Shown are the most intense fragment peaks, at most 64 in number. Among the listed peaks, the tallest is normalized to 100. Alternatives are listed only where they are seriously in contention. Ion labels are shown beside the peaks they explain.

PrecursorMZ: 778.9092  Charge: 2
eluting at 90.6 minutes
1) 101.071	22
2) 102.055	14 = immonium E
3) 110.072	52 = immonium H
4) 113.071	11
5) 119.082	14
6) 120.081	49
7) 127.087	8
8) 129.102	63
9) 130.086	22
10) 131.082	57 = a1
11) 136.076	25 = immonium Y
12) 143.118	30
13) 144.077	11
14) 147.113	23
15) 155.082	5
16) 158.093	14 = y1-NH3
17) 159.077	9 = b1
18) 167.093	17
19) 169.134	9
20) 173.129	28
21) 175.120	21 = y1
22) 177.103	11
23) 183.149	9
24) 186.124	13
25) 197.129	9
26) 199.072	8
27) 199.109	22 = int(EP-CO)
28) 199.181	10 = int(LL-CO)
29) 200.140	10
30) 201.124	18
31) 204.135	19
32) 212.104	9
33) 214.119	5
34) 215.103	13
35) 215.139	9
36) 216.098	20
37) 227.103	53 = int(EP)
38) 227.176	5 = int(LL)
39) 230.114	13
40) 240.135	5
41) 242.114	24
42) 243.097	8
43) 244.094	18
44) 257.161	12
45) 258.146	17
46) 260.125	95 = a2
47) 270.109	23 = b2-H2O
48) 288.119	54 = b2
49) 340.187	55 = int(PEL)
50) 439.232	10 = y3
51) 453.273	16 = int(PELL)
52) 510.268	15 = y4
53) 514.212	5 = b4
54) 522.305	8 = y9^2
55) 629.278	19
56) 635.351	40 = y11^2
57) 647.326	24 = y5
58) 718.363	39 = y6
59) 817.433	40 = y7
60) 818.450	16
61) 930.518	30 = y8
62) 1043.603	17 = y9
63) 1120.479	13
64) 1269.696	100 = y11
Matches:
1. [Carbamidomethyl]-TEPELLVAHAYTR | 0.65
2. TE[Carbamidomethyl]PELLVAHAYTR | 0.15
Protein: Heme oxygenase 1 (HMOX1, P09601)
Residues: 124-136
Measured neutral mass: 1555.804 Da

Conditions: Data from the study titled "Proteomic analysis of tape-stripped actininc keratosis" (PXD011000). The biological material was derived from Homo sapiens. Conditions of this sample: material: skin stratum corneum (tape strip); clinical group: actinic keratosis lesion. The protease here was trypsin. Instrument used: Q Exactive. Fragmentation used: HCD.